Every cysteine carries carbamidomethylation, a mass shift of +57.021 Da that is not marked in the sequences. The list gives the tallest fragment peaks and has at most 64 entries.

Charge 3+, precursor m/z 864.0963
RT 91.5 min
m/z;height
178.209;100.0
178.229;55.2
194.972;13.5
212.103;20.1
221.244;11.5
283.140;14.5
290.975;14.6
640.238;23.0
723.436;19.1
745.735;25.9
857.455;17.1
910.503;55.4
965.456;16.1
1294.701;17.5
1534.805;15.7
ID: [-17.0265]-QDMPNAMPVSELTDK[+114.0429]LGLQHLR
Match probability: 0.60
Precursor neutral mass: 2589.267 Da
Peaks accounted for: 910.503 = y15(2+); 640.238 = b6; 723.436 = y6; 1294.701 = y10; 283.140 = internal-PNA

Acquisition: The sample material stems from Homo sapiens. Sample details: strain: HEK293T; material: cells; genotype: mysterin RING finger and RZ finger mutant (H4014N/H4509A) overexpression; extract: K-ε-GG ubiquitin remnant peptide enrichment. Digestion of the proteins employed trypsin. The instrument in this experiment was Orbitrap Fusion Lumos; ions were fragmented by HCD.